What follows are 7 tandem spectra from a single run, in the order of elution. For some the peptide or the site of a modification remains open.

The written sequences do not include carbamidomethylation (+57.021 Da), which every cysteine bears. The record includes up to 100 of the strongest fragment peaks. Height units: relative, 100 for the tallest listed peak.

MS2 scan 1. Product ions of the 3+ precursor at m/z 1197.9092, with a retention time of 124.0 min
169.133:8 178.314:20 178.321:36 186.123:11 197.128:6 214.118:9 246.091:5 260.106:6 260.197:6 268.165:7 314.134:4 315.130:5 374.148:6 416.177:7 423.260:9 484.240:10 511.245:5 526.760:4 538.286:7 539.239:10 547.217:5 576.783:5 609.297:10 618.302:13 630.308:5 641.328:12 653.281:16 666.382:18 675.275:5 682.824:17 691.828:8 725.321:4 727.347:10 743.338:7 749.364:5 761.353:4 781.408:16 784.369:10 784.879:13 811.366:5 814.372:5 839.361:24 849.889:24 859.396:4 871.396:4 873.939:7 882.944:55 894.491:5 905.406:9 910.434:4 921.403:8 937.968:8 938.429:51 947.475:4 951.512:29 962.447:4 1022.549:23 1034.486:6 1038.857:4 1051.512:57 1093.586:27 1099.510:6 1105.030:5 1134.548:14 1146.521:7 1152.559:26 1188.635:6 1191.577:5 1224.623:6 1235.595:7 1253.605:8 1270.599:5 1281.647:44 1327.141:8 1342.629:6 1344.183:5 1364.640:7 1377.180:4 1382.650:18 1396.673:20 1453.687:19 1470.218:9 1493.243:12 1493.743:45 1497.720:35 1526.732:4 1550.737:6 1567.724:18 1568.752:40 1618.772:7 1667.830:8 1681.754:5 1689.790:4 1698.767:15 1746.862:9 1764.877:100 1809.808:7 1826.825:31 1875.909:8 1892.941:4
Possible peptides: {"NVMGHNWVLTTEANMQPVATDGMAAGIDKDYLK via the M+1 peak": "99%"}
Annotated peaks:
m/z 169.133: int PV-CO
m/z 186.123: a(2)+
m/z 197.128: int PV
m/z 214.118: b(2)+
m/z 246.091: int NM
m/z 260.106: int MQ
m/z 260.197: y(2)+
m/z 268.165: int PVA
m/z 315.130: int EAN
m/z 374.148: int NMQ
m/z 416.177: int TEAN
m/z 423.260: y(3)+
m/z 484.240: int PVATD
m/z 511.245: a(5)+
m/z 538.286: y(4)+
m/z 539.239: b(5)+
m/z 576.783: b(10)++
m/z 618.302: b(11)-H2O++
m/z 641.328: y(12)++
m/z 653.281: b(6)+
m/z 666.382: y(5)+
m/z 682.824: b(12)-H2O++
m/z 691.828: b(12)++
m/z 727.347: b(13)++
m/z 749.364: y(14)++
m/z 781.408: y(6)+
m/z 784.369: b(14)++
m/z 784.879: y(15)++
m/z 811.366: a(7)+
m/z 839.361: b(7)+
m/z 849.889: b(15)++
m/z 873.939: y(17)-H2O++
m/z 882.944: y(17)++
m/z 894.491: y(7)+
m/z 905.406: b(16)-NH3++
m/z 910.434: a(8)+
m/z 921.403: b(8)-NH3+
m/z 937.968: y(18)-H2O++
m/z 938.429: b(8)+
m/z 951.512: y(8)+
m/z 962.447: b(17)++
m/z 1022.549: y(9)+
m/z 1034.486: b(9)-NH3+
m/z 1051.512: b(9)+
m/z 1093.586: y(10)+
m/z 1105.030: y(21)++
m/z 1134.548: b(10)-H2O+
m/z 1146.521: b(21)-H2O++
m/z 1152.559: b(10)+
m/z 1191.577: precursor-H2O+++
m/z 1224.623: y(11)+
m/z 1235.595: b(11)-H2O+
m/z 1253.605: b(11)+
m/z 1270.599: y(24)++
m/z 1281.647: y(12)+
m/z 1327.141: y(25)++
m/z 1364.640: b(12)-H2O+
m/z 1382.650: b(12)+
m/z 1396.673: y(13)+
m/z 1453.687: b(13)+
m/z 1497.720: y(14)+
m/z 1526.732: y(28)++
m/z 1550.737: y(15)-H2O+
m/z 1567.724: b(14)+
m/z 1568.752: y(15)+
m/z 1667.830: y(16)+
m/z 1681.754: b(15)-NH3+
m/z 1698.767: b(15)+
m/z 1746.862: y(17)-H2O+
m/z 1764.877: y(17)+
m/z 1809.808: b(16)-NH3+
m/z 1826.825: b(16)+
m/z 1875.909: y(18)-NH3+
m/z 1892.941: y(18)+

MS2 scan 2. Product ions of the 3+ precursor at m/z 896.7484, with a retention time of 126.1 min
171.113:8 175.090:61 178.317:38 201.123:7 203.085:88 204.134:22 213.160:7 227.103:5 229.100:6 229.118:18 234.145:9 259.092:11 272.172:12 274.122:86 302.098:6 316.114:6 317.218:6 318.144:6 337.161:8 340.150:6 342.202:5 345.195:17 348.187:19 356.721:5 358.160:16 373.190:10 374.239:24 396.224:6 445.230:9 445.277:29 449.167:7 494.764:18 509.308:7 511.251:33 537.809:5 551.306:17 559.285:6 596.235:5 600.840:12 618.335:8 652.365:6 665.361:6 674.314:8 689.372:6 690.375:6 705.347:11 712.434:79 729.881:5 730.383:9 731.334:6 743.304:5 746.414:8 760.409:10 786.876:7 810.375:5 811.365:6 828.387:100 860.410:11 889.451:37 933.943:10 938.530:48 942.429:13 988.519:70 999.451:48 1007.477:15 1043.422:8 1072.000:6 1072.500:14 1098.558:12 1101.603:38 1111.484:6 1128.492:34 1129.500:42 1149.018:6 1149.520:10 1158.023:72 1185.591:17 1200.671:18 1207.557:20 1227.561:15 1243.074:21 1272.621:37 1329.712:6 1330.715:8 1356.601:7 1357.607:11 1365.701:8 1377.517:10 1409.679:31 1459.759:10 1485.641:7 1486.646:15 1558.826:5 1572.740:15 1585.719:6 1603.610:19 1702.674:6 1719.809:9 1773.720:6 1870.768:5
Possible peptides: {"AMAVGDEFFFYHSSCPEPGIAGIGK via the M+1 peak": "99%"}
Annotated peaks:
m/z 171.113: int AV
m/z 175.090: a(2)+
m/z 203.085: b(2)+
m/z 204.134: y(2)+
m/z 227.103: int PE
m/z 274.122: b(3)+
m/z 302.098: int GDE
m/z 317.218: y(3)+
m/z 345.195: a(4)+
m/z 356.721: y(8)++
m/z 373.190: b(4)+
m/z 374.239: y(4)+
m/z 396.224: int PGIAG
m/z 445.277: y(5)+
m/z 449.167: int GDEF
m/z 509.308: int PGIAGI
m/z 705.347: y(14)++
m/z 712.434: y(8)+
m/z 786.876: y(15)++
m/z 860.410: y(16)++
m/z 933.943: y(17)++
m/z 938.530: y(10)+
m/z 1007.477: y(18)++
m/z 1072.000: y(19)++
m/z 1072.500: y(19)++ isotope
m/z 1098.558: y(11)+
m/z 1149.018: y(21)-H2O++
m/z 1149.520: y(21)-NH3++
m/z 1158.023: y(21)++
m/z 1185.591: y(12)+
m/z 1207.557: y(22)++
m/z 1243.074: y(23)++
m/z 1272.621: y(13)+
m/z 1409.679: y(14)+
m/z 1572.740: y(15)+
m/z 1719.809: y(16)+

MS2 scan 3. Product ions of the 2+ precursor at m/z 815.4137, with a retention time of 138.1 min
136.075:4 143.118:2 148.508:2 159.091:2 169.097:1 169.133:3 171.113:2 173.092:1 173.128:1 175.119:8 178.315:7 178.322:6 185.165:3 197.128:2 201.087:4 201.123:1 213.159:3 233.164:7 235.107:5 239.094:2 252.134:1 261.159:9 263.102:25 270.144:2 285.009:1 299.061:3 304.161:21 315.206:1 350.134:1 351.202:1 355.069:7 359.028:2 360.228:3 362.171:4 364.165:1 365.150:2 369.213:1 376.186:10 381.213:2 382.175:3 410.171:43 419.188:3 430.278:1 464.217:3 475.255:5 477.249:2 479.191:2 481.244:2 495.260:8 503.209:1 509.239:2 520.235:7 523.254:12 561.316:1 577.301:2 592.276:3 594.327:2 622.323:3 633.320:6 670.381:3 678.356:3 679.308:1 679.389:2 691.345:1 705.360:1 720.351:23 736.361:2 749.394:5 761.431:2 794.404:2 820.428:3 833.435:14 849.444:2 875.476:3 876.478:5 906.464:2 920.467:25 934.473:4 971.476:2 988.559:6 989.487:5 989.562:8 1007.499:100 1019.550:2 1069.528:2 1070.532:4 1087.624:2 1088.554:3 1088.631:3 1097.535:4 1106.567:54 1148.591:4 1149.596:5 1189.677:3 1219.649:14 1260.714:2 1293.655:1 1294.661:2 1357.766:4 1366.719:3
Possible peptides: {"FDFLVSSLSITDER via the M+1 peak": "99%"}
Annotated peaks:
m/z 173.128: int SL-CO
m/z 175.119: y(1)+
m/z 185.165: int LV-CO
m/z 201.123: int SL
m/z 213.159: int LV
m/z 233.164: int FL-CO
m/z 235.107: a(2)+
m/z 261.159: int FL
m/z 263.102: b(2)+
m/z 304.161: y(2)+
m/z 360.228: int FLV
m/z 376.186: int DFL
m/z 382.175: a(3)+
m/z 410.171: b(3)+
m/z 419.188: y(3)+
m/z 475.255: int DFLV
m/z 495.260: a(4)+
m/z 503.209: y(4)-NH3+
m/z 520.235: y(4)+
m/z 523.254: b(4)+
m/z 594.327: a(5)+
m/z 622.323: b(5)+
m/z 633.320: y(5)+
m/z 691.345: b(6)-H2O+
m/z 720.351: y(6)+
m/z 833.435: y(7)+
m/z 920.467: y(8)+
m/z 989.487: y(9)-H2O+
m/z 1007.499: y(9)+
m/z 1088.554: y(10)-H2O+
m/z 1106.567: y(10)+
m/z 1219.649: y(11)+
m/z 1366.719: y(12)+

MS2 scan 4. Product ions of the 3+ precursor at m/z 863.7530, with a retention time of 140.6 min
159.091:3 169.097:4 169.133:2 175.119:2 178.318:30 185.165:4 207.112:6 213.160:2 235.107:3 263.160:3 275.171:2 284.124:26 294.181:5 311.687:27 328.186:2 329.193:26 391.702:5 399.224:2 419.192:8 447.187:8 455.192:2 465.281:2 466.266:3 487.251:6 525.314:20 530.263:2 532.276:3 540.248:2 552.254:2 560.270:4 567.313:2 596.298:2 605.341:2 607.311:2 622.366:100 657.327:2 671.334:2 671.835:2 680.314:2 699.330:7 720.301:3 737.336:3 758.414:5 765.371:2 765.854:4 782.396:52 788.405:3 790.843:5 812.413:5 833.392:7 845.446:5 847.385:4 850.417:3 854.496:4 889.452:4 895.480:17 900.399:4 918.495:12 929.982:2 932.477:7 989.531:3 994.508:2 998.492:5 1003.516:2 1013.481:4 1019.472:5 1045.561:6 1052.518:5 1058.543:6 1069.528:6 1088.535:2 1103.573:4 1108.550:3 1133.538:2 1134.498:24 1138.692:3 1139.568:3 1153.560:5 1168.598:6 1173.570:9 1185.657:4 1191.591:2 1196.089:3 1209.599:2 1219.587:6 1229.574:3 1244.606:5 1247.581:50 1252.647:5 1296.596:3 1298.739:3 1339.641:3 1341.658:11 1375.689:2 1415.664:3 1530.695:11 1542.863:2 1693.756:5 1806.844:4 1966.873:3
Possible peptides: {"SFYGIQHWDIPADYLCPPVPGR via the M+1 peak": "99%"}
Annotated peaks:
m/z 159.091: immonium W
m/z 169.097: int PA
m/z 175.119: y(1)+
m/z 207.112: a(2)+
m/z 235.107: b(2)+
m/z 263.160: y(5)++
m/z 284.124: int PAD
m/z 294.181: int PPV
m/z 311.687: y(6)++
m/z 329.193: y(3)+
m/z 391.702: y(7)++
m/z 447.187: int PADY
m/z 455.192: b(4)+
m/z 525.314: y(5)+
m/z 552.254: int HWDI
m/z 560.270: int PADYL
m/z 605.341: y(6)-NH3+
m/z 622.366: y(6)+
m/z 671.334: y(12)++
m/z 671.835: y(12)++ isotope
m/z 699.330: b(12)-H2O++
m/z 720.301: int PADYLC
m/z 765.371: y(7)-NH3+
m/z 765.854: b(13)++
m/z 782.396: y(7)+
m/z 833.392: b(7)+
m/z 847.385: b(14)++
m/z 895.480: y(8)+
m/z 1019.472: b(8)+
m/z 1058.543: y(9)+
m/z 1134.498: b(9)+
m/z 1173.570: y(10)+
m/z 1219.587: a(10)+
m/z 1229.574: b(10)-H2O+
m/z 1244.606: y(11)+
m/z 1247.581: b(10)+
m/z 1341.658: y(12)+
m/z 1415.664: b(12)+
m/z 1530.695: b(13)+
m/z 1693.756: b(14)+
m/z 1806.844: b(15)+
m/z 1966.873: b(16)+

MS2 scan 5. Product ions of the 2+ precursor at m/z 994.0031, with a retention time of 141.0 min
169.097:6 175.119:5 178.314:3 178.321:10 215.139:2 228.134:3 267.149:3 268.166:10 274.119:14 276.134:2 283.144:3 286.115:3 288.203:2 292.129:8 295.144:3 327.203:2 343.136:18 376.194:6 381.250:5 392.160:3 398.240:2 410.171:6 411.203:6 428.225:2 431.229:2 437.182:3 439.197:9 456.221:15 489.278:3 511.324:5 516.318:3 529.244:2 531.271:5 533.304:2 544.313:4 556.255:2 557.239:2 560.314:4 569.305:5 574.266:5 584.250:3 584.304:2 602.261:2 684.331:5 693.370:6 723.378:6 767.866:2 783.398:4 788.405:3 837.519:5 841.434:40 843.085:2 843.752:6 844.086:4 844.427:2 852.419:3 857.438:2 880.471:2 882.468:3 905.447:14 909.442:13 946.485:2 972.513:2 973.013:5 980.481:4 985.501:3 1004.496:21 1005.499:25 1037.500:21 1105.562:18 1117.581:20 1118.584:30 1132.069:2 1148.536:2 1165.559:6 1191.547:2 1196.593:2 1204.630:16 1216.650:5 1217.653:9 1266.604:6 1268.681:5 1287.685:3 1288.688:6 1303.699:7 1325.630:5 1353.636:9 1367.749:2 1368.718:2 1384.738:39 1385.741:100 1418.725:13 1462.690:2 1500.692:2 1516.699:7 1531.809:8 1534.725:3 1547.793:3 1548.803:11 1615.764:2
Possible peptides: {"GSFFYPAVLYPVNPQMR via the M+1 peak": "99%"}
Annotated peaks:
m/z 175.119: y(1)+
m/z 268.166: int PAV
m/z 274.119: b(3)-H2O+
m/z 292.129: b(3)+
m/z 381.250: int PAVL
m/z 411.203: a(4)+
m/z 431.229: int YPAV
m/z 439.197: b(4)+
m/z 531.271: y(4)+
m/z 544.313: int PAVLY
m/z 574.266: a(5)+
m/z 584.250: b(5)-H2O+
m/z 602.261: b(5)+
m/z 841.434: y(7)+
m/z 1004.496: y(8)+
m/z 1005.499: y(8)+ isotope
m/z 1117.581: y(9)+
m/z 1118.584: y(9)+ isotope
m/z 1216.650: y(10)+
m/z 1217.653: y(10)+ isotope
m/z 1287.685: y(11)+
m/z 1288.688: y(11)+ isotope
m/z 1384.738: y(12)+
m/z 1385.741: y(12)+ isotope
m/z 1547.793: y(13)+
m/z 1548.803: y(13)+ isotope

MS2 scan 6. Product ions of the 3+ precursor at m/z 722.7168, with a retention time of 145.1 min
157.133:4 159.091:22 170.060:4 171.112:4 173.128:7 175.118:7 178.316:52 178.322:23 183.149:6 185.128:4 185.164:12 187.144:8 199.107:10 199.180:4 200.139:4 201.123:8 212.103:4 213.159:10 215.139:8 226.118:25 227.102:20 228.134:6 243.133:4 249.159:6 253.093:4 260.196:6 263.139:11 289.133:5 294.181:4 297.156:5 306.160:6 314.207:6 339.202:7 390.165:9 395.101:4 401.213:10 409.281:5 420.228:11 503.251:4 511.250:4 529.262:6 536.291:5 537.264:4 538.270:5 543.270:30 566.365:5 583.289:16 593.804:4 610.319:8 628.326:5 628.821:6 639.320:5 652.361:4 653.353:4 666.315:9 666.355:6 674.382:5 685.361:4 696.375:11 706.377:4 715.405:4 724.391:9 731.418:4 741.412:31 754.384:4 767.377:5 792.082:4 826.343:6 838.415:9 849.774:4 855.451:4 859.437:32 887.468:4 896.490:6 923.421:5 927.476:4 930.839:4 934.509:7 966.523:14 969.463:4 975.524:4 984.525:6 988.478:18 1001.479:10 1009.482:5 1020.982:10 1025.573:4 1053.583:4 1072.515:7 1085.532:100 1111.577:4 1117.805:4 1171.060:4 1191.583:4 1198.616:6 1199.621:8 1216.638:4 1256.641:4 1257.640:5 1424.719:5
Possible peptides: {"VLTLENAPQIPEYLYCLK via the M+2 peak": "50%", "VLTIENAPQIPEYLYCLK via the M+2 peak": "50%"}
Leucine and isoleucine cannot be told apart here.
Annotated peaks under the best match:
m/z 185.164: a(2)+
m/z 213.159: b(2)+
m/z 260.196: y(2)+
m/z 297.156: int APQ
m/z 314.207: b(3)+
m/z 339.202: int PQI
m/z 390.165: int PEY
m/z 409.281: b(4)-H2O+
m/z 420.228: y(3)+
m/z 503.251: int IPEY
m/z 543.270: y(8)++
m/z 583.289: y(4)+
m/z 652.361: b(6)-H2O+
m/z 653.353: b(6)-NH3+
m/z 666.315: int PEYLY
m/z 696.375: y(5)+
m/z 724.391: b(7)-NH3+
m/z 741.412: b(7)+
m/z 826.343: int PEYLYC
m/z 859.437: y(6)+
m/z 966.523: b(9)+
m/z 988.478: y(7)+
m/z 1085.532: y(8)+
m/z 1198.616: y(9)+
m/z 1199.621: y(9)+ isotope

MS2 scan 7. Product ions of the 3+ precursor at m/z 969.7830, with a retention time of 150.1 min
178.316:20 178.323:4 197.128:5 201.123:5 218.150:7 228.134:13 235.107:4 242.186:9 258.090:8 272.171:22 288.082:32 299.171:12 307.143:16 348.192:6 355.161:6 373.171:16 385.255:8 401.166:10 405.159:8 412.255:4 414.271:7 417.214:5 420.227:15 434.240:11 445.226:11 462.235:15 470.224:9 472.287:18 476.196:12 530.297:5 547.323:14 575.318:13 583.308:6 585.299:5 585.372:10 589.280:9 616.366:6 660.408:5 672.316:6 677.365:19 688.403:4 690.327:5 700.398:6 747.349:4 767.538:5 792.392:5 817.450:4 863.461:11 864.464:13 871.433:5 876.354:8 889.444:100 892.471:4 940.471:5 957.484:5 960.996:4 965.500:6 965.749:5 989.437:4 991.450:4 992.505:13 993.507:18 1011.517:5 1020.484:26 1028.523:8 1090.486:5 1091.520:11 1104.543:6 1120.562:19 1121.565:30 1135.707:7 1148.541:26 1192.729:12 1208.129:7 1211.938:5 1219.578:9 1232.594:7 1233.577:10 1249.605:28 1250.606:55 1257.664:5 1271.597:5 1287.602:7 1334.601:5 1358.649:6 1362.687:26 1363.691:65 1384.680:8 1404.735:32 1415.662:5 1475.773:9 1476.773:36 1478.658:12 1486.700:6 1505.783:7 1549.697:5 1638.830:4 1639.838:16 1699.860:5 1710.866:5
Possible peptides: {"GDDIPCFALTGPLAGSDAGAMPDTGVICK via the M+1 peak": "99%"}
Annotated peaks:
m/z 288.082: b(3)+
m/z 307.143: y(2)+
m/z 373.171: a(4)+
m/z 401.166: b(4)+
m/z 405.159: int PCF
m/z 420.227: y(3)+
m/z 445.226: y(8)++
m/z 470.224: int PDTGV
m/z 476.196: int PCFA
m/z 583.308: int PDTGVI
m/z 589.280: int PCFAL
m/z 677.365: y(6)+
m/z 690.327: int PCFALT
m/z 792.392: y(7)+
m/z 871.433: y(8)-H2O+
m/z 876.354: b(8)+
m/z 889.444: y(8)+
m/z 989.437: b(9)+
m/z 1020.484: y(9)+
m/z 1090.486: b(10)+
m/z 1091.520: y(10)+
m/z 1148.541: y(11)+
m/z 1219.578: y(12)+
m/z 1334.601: y(13)+
m/z 1358.649: y(27)-H2O++
m/z 1478.658: y(15)+
m/z 1549.697: y(16)+

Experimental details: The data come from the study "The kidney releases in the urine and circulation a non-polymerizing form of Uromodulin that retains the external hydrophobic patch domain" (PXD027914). enzyme=trypsin. The method of fragmentation was HCD.